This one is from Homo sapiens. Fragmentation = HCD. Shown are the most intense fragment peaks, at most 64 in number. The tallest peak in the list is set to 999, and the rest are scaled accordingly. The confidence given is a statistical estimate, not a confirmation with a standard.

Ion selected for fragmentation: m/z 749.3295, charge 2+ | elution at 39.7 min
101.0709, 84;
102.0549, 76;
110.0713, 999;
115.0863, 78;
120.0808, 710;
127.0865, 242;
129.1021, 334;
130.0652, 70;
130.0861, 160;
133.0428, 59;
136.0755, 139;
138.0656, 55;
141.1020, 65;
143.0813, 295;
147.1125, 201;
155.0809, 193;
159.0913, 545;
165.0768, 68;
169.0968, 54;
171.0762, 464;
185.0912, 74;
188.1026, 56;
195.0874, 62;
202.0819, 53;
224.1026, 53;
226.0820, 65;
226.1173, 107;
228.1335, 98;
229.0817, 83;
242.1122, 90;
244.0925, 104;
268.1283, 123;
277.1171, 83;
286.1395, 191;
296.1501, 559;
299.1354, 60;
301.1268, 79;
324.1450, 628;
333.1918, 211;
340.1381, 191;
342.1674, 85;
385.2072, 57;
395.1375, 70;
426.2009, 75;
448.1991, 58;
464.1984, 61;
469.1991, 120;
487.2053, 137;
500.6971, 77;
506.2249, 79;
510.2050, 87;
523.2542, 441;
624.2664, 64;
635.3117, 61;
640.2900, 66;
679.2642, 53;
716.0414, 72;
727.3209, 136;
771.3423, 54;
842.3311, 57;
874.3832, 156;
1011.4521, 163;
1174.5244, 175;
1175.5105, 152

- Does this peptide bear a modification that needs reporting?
  Yes. Present: carbamidomethylation on C7.

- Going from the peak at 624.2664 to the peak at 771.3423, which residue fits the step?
  Gap of 147.0759 observed, consistent with residue mass 147.0684 for phenylalanine (F).

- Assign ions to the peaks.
  110.0713 H immonium, 120.0808 F immonium, 129.1021 y1-H2O, 130.0861 y1-NH3, 133.0428 C(cam) immonium, 136.0755 Y immonium, 147.1125 y1, 159.0913 W immonium, 296.1501 a2, 301.1268 internal YH, 324.1450 b2, 333.1918 y2, 395.1375 internal FSC[+57.0215], 448.1991 internal YHF, 469.1991 b3-H2O, 487.2053 b3, 500.6971 b7-H2O²⁺, 506.2249 y7²⁺, 624.2664 b4, 640.2900 y4, 727.3209 y5, 771.3423 b5, 874.3832 y6, 1011.4521 y7, 1174.5244 y8

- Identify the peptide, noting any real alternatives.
  HWYHFSC[+57.0215]FWK
Confidence: 99%
Other contenders: none found

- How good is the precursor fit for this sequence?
  With a calculated m/z of 749.3297, the error comes to -0.2 ppm.

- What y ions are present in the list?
  y1, y2, y4, y5, y6, y7 and y8.